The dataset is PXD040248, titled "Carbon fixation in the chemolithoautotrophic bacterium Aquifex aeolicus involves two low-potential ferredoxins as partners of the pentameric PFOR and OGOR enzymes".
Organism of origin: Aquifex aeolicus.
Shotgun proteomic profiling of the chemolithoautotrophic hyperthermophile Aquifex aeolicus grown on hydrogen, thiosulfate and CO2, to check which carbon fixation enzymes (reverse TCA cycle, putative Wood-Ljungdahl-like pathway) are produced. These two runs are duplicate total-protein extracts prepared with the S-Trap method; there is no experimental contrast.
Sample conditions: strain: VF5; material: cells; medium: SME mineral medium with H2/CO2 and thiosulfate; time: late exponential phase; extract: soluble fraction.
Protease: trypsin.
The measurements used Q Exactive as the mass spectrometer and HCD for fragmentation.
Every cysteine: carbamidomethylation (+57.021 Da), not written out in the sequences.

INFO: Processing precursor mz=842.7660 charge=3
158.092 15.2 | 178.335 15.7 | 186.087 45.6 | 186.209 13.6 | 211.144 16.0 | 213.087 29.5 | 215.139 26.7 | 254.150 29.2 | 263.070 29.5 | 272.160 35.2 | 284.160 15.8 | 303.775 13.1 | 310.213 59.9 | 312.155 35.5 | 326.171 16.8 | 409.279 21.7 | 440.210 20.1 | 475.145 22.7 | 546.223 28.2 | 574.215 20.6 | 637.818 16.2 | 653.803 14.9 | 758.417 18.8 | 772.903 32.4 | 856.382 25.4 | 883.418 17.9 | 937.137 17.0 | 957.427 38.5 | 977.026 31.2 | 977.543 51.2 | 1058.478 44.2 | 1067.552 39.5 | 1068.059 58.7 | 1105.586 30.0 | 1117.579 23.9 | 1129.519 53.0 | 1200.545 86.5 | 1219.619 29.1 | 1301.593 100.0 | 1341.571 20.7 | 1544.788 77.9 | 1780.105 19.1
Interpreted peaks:
1105.586	y9
1219.619	y10 +N
1544.788	y13 +PEV
772.903	y13++
977.026	y17++
263.070	b2 +M(ox)D
475.145	b4 +PD
574.215	b5 +V
883.418	b8 +PLV
546.223	a5
310.213	internal-VPL
312.155	internal-PDV
326.171	internal-VPE
409.279	internal-VPLV
440.210	internal-PEVN
Candidates:
1. M(ox)DPDVPLVVPEVNPEDVKDFKK | fairly confident
Molecular formula: C113H180N26O37S
Mass error: +1.5 ppm
Bonds covered: 7 of 21